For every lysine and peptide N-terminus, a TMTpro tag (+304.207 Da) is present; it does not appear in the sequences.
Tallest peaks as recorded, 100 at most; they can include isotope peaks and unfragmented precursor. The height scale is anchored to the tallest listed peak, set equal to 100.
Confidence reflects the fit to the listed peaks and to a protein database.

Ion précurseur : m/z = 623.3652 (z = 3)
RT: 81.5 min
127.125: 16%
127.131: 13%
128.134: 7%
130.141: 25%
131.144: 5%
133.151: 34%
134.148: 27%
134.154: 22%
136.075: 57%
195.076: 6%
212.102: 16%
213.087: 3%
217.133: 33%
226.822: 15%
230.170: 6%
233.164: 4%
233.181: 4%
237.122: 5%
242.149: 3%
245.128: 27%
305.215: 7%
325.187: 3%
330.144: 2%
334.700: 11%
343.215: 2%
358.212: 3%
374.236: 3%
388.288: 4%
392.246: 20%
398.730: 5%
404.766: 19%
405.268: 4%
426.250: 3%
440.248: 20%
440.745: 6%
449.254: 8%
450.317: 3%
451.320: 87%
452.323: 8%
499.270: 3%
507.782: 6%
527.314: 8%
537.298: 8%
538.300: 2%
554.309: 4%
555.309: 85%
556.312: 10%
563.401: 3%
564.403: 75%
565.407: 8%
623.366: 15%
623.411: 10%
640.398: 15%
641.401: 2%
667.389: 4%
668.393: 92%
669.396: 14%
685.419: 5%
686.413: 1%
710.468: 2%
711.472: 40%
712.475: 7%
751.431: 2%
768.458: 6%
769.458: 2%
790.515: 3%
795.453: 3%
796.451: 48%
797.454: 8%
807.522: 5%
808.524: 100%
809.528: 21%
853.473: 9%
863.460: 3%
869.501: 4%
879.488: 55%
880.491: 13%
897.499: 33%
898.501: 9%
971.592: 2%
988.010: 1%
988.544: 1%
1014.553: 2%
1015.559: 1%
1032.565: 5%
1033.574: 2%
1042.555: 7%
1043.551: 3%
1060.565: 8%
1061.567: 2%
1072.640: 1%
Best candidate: SYLQTYPFIK
ID confidence: firm, 99%
Precursor error: -0.2 ppm
Backbone bonds with an ion: 9 of 9
Peaks accounted for: 127.125 reporter | 127.131 reporter | 128.134 reporter | 130.141 reporter | 131.144 reporter | 133.151 reporter | 134.148 reporter | 134.154 reporter | 136.075 imm(Y) | 217.133 PF-CO internal | 242.149 LQ internal | 245.128 PF internal | 305.215 tag ion | 358.212 PFI internal | 392.246 b1 | 404.766 y4++ | 405.268 y4++ isotope | 451.320 y1 | 452.323 y1 isotope | 527.314 a2 | 537.298 b2-H2O | 538.300 b2-H2O isotope | 555.309 b2 | 556.312 b2 isotope | 564.403 y2 | 565.407 y2 isotope | 623.366 prec+++ | 640.398 a3 | 641.401 a3 isotope | 668.393 b3 | 669.396 b3 isotope | 711.472 y3 | 712.475 y3 isotope | 768.458 a4 | 769.458 a4 isotope | 790.515 y4-H2O | 796.451 b4 | 797.454 b4 isotope | 808.524 y4 | 809.528 y4 isotope | 869.501 a5 | 879.488 b5-H2O | 880.491 b5-H2O isotope | 897.499 b5 | 898.501 b5 isotope | 971.592 y5 | 1032.565 a6 | 1033.574 a6 isotope | 1042.555 b6-H2O | 1043.551 b6-H2O isotope | 1060.565 b6 | 1061.567 b6 isotope | 1072.640 y6

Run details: Enzymatic digestion was performed using trypsin. Source instrument: Orbitrap Fusion Lumos.